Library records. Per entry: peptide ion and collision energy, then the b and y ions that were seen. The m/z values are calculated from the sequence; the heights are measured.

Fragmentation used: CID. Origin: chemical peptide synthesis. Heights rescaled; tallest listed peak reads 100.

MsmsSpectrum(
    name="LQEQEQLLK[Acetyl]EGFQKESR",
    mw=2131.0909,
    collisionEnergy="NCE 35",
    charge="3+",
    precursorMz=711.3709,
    mz=np.array([242.150,262.151,371.193,391.194,426.222,490.743,499.251,519.289,575.796,628.294,632.338,647.347,688.880,752.910,817.431,851.437,869.436,881.460,935.981,945.981,980.480,982.520,1010.011,1150.585]),
    rel_int=np.array([10,4,4,1,3,3,2,1,5,2,11,2,10,14,22,3,1,37,5,100,2,2,6,1]),
    ann=["b2","y2","b3","y3","y7++","y8++","b4","y4","y9++","b5","y10++","y5","y11++","y12++","y13++","y7","b7","y14++","b15++","y15++","y8","b8","y16++","y9"]
)

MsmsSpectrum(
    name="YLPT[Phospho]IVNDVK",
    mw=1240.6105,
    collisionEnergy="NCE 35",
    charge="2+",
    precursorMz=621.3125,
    mz=np.array([246.181,277.155,434.712,475.251,483.239,539.781,555.221,574.320,668.305,687.404,767.374,868.418,965.470,996.444,1095.512]),
    rel_int=np.array([4,8,8,5,100,2,2,10,2,1,1,3,26,3,1]),
    ann=["y2","b2","y7++","y4","y8++","y9++","b4","y5","b5","y6","b6","y7","y8","b8","b9"]
)

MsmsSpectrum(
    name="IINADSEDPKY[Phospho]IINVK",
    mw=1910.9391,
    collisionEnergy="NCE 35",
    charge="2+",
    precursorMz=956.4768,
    mz=np.array([341.218,360.224,412.255,473.308,527.282,527.788,542.269,585.302,586.392,614.314,663.784,693.339,720.326,743.357,750.853,776.868,786.371,829.422,833.890,843.393,858.384,883.424,899.935,1054.570,1083.532,1169.597,1298.639,1326.561,1385.671,1439.645,1500.698,1552.729,1571.735,1666.772,1685.778,1765.841]),
    rel_int=np.array([3,5,3,6,13,3,2,2,5,5,7,10,5,5,6,3,10,5,10,21,40,11,6,100,19,16,3,7,16,10,5,9,1,7,2,3]),
    ann=["b3","y3","b4","y4","b5","y8++","b10++","y9++","y5","b6","b11++","y11++","b12++","b7","y12++","b13++","y13++","y6","b14++","y14++","b8","b15++","y15++","y8","b10","y9","y10","b11","y11","b12","y12","b13","y13","b14","y14","b15"]
)

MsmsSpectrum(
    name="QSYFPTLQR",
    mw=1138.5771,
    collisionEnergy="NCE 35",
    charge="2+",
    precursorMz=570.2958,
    mz=np.array([216.098,303.178,307.685,379.161,381.219,416.262,462.751,506.267,517.309,526.230,614.362,761.430,924.494,965.473,1011.526]),
    rel_int=np.array([4,4,3,5,8,3,3,1,5,9,100,15,9,1,2]),
    ann=["b2","y2","y5++","b3","y6++","y3","y7++","y8++","y4","b4","y5","y6","y7","b8","y8"]
)

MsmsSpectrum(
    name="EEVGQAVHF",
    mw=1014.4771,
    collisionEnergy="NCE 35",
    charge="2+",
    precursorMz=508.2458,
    mz=np.array([166.086,237.129,259.092,303.145,329.669,358.161,379.203,402.214,415.182,425.706,443.725,473.251,543.241,601.309,614.278,658.331,713.346,757.399,850.405]),
    rel_int=np.array([6,1,8,40,1,5,48,20,2,12,4,100,2,8,1,40,4,17,5]),
    ann=["y1","y4++","b2","y2","y6++","b3","y7++","y3","b4","b8++","y8++","y4","b5","y5","b6","y6","b7","y7","b8"]
)

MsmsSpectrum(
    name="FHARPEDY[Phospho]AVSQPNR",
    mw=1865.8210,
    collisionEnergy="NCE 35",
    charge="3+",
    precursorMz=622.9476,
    mz=np.array([175.119,256.640,257.640,285.135,289.162,301.156,305.166,350.690,356.172,369.688,386.215,427.201,507.724,512.273,514.273,548.716,565.237,584.235,601.305,633.769,677.285,678.285,700.374,738.368,741.314,756.336,771.411,791.854,853.395,860.384,1014.440,1096.425,1129.467,1167.462,1266.530,1355.563]),
    rel_int=np.array([6,4,1,21,1,3,2,1,5,4,37,6,1,11,13,23,3,99,64,20,13,14,15,2,19,7,4,100,3,3,5,2,2,8,3,4]),
    ann=["y1","b4++","y4++","b2","y2","y5++","b5++","y6++","b3","b6++","y3","b7++","y8++","b4","y4","b8++","y9++","b9++","y5","b10++","b11++","y11++","y6","b6","b12++","y12++","y7","y13++","b7","y14++","y8","b8","y9","b9","b10","y11"]
)

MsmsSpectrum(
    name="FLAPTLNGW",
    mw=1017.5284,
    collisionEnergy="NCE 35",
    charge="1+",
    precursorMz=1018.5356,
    mz=np.array([429.250,489.246,530.297,590.293,643.381,687.346,757.424,758.383,814.446,871.467]),
    rel_int=np.array([1,2,3,5,17,100,12,46,23,3]),
    ann=["b4","y4","b5","y5","b6","y6","b7","y7","b8","y8"]
)

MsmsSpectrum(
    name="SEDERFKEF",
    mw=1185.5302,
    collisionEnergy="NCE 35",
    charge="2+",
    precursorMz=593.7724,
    mz=np.array([217.082,295.129,332.109,363.700,423.224,428.222,446.712,461.151,485.735,511.233,550.256,570.292,617.253,726.393,764.321,855.436,892.416,970.463,1021.458]),
    rel_int=np.array([7,2,6,2,3,29,6,2,23,100,4,8,7,6,8,8,41,12,2]),
    ann=["b2","y2","b3","y5++","y3","y6++","b7++","b4","y7++","b8++","y8++","y4","b5","y5","b6","y6","b7","y7","b8"]
)

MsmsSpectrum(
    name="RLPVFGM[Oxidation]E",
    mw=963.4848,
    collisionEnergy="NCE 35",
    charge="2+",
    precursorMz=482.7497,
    mz=np.array([148.060,270.192,295.096,335.705,352.117,367.245,409.223,466.314,499.186,598.254,613.382,670.404,695.307,817.439]),
    rel_int=np.array([10,38,15,4,65,3,64,100,78,5,80,22,46,36]),
    ann=["y1","b2","y2","b6++","y3","b3","b7++","b4","y4","y5","b5","b6","y6","b7"]
)